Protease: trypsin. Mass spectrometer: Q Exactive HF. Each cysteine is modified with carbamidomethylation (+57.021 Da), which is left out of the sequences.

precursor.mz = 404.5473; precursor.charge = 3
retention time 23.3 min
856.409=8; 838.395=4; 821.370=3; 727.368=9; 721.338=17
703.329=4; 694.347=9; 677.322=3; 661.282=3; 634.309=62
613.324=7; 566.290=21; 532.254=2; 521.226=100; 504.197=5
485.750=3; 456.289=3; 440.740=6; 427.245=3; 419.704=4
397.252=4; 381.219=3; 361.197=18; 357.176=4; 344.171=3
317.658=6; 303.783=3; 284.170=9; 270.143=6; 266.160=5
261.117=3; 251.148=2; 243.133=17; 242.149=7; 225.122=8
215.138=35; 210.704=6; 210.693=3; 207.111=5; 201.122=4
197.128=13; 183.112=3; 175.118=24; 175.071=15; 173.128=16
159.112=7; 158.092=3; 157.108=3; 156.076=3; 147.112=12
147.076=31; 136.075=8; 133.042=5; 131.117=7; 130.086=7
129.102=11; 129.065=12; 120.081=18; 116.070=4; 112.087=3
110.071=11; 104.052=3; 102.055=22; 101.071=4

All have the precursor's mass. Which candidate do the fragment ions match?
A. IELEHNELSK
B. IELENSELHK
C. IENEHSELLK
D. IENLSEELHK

Choose B, IELENSELHK.

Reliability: very strong
Matched peaks:
m/z 102.055: immonium E
m/z 110.071: immonium H
m/z 129.102: y1-H2O
m/z 130.086: y1-NH3
m/z 147.112: y1
m/z 215.138: a2
m/z 225.122: b2-H2O
m/z 243.133: b2
m/z 266.160: y2-H2O
m/z 284.170: y2
m/z 397.252: y3
m/z 419.704: y7-H2O++
m/z 613.324: y5
m/z 727.368: y6
m/z 838.395: y7-H2O
m/z 856.409: y7